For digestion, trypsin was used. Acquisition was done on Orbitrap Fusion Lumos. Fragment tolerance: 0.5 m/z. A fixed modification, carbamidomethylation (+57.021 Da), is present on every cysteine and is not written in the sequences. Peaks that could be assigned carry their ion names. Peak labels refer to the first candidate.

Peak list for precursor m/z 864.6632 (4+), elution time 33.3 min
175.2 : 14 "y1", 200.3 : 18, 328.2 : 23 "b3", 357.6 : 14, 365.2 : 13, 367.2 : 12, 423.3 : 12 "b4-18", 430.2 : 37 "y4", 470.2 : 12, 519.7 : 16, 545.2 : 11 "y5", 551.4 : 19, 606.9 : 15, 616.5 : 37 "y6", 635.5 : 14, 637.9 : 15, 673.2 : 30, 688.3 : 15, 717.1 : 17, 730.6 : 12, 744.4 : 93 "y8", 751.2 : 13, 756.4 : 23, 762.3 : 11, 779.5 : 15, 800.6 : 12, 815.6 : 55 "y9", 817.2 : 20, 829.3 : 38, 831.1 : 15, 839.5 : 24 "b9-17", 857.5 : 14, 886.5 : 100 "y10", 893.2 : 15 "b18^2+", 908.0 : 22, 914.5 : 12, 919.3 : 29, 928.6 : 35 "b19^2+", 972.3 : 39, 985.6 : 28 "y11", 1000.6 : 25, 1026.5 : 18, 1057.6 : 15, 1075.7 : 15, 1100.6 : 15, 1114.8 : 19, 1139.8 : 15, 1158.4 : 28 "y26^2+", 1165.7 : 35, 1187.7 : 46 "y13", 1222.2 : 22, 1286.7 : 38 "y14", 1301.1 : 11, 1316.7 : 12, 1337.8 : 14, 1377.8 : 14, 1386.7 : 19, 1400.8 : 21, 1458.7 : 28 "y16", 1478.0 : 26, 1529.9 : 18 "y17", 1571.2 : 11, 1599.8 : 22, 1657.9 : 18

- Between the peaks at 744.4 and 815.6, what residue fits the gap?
  The gap amounts to 71.2; the matching residue is alanine (A) at residue mass 71.0.

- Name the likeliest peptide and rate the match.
  AQQIADTAGEREAAADEGAAAGDVDSVAAGAADIAAR
Confidence: confident

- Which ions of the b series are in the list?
  b3, b18 and b19.

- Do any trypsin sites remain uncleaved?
  The count is 1, after R11.

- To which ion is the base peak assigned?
  What appears at m/z 886.5 is y10, namely the last 10 residues (AAGAADIAAR), charge 1+.